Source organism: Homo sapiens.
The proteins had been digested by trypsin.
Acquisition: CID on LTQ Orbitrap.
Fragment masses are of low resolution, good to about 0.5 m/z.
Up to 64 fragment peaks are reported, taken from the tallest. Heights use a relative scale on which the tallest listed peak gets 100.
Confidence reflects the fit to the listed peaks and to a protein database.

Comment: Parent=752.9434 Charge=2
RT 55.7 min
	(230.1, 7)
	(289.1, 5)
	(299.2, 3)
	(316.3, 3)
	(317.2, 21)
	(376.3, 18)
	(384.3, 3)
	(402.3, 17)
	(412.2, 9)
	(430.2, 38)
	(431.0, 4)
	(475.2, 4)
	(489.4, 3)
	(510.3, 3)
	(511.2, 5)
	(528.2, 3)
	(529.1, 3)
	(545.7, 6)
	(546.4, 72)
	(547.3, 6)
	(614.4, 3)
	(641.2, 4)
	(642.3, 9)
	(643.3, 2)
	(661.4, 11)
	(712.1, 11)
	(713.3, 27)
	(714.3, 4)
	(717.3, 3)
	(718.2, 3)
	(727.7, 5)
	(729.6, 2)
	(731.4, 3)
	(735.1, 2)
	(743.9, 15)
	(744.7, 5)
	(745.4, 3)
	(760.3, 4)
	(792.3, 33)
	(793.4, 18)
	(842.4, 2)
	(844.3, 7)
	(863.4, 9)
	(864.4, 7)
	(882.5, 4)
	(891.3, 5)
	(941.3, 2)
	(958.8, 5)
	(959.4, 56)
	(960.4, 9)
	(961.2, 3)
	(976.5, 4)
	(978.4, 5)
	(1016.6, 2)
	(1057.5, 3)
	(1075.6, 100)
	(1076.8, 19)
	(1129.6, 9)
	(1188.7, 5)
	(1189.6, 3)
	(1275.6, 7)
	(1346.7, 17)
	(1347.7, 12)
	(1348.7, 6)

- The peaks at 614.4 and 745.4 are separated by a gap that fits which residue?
  Gap of 131.0 observed, consistent with residue mass 131.0 for methionine (M).

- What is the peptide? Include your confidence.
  {"(tmt)-SIPSMVDGLK(tmt)": "99%"}

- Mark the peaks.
  y1 = 376.3, y2 = 489.4, y3 = 546.4, y4 = 661.4, y8 = 1075.6, y9 = 1188.7, b1 = 317.2, b2 = 430.2, b4 = 614.4, b5 = 745.4, b7 = 959.4, b8 = 1016.6, b9 = 1129.6, y8-H2O = 1057.5, b2-H2O = 412.2, b3-NH3 = 510.3, a1 = 289.1, a2 = 402.3, parent-H2O++ = 743.9, b2 iso1 = 431.0, y3 iso1 = 547.3, b7 iso1 = 960.4, y8 iso1 = 1076.8, y9 iso1 = 1189.6

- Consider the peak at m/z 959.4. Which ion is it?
  The ion observed at m/z 959.4 is b7. It represents the first 7 residues (SIPSMVD), charge 1+.

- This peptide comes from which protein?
  DNA topoisomerase 2-alpha (TOP2A, P11388), residues 714 to 723.

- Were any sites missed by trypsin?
  Missed cleavages: none.

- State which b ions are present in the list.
  b1, b2, b4, b5, b7, b8 and b9.